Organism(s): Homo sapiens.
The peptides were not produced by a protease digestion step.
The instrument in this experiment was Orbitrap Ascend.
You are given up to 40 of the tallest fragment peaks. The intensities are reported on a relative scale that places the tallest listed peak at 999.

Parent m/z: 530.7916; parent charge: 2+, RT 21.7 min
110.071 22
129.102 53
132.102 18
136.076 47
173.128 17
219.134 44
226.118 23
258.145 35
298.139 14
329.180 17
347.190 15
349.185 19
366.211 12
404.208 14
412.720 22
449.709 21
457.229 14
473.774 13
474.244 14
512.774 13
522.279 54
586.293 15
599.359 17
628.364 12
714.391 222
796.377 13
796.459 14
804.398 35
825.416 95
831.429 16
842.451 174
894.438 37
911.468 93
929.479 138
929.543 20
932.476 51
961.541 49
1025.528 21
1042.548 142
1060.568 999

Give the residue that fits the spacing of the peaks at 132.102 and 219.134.
The distance between the peaks is 87.032, which fits the residue mass of serine (S), 87.032.

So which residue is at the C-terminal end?
Leucine or isoleucine, L/I.

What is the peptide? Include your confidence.
  KTRNVDQSL: 99%

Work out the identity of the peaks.
132.102 [y1]; 219.134 [y2]; 329.180 [y3-H2O]; 347.190 [y3]; 349.185 [b6-NH3++]; 412.720 [b7-H2O++]; 522.279 [p-NH3++]; 599.359 [b5]; 714.391 [b6]; 825.416 [b7-NH3]; 831.429 [y7]; 842.451 [b7]; 911.468 [b8-H2O]; 929.479 [b8]; 932.476 [y8]; 1060.568 [p]

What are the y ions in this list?
y1, y2, y3, y7 and y8.

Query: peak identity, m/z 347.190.
The ion at m/z 347.190 is y3, corresponding to the last 3 residues (QSL), charge 1+.

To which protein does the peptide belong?
Probable ATP-dependent RNA helicase DDX60 (DDX60, Q8IY21), residues 1193 to 1201.